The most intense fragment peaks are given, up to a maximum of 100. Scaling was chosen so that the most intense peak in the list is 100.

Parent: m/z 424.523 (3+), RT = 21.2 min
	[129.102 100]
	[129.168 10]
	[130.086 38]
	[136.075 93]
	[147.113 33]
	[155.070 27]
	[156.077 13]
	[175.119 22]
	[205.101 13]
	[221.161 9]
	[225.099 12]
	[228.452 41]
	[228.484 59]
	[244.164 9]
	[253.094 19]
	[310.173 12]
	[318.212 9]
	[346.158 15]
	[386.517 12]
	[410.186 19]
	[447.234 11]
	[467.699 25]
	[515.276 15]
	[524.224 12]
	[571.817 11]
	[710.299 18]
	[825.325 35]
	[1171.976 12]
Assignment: DHRDWDHYK [near certain]
Elemental formula: C56H74N18O17; Calculated mass: 1270.5479 Da; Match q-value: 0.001; Protein's organism: Homo sapiens; Observed mass: 1270.547 Da; Order not fixed by the main ion series: D1-H2
What each peak is: {"y1-H2O": 129.102, "y1-NH3": 130.086, "imm Y": 136.075, "y1": 147.113, "b3^2": 205.101, "a2": 225.099, "b2": 253.094, "y2": 310.173, "y3": 447.234, "b4": 524.224, "b5": 710.299, "b6": 825.325}

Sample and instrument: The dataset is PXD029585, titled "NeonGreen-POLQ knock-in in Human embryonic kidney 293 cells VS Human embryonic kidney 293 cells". Material from Homo sapiens was analysed. Nuclear extracts (5 mg) immunoprecipitated with mNeonGreen-Trap magnetic agarose beads, on-bead trypsin/LysC digestion, C18 StageTip desalting; label-free nanoLC-MS/MS on Orbitrap Exploris 480. Experimental condition: strain: HEK-293T; material: nuclear extract; extract: mNeonGreen-Trap immunoprecipitation. Proteolysis was carried out with trypsin. Setup: Orbitrap Exploris 480, HCD.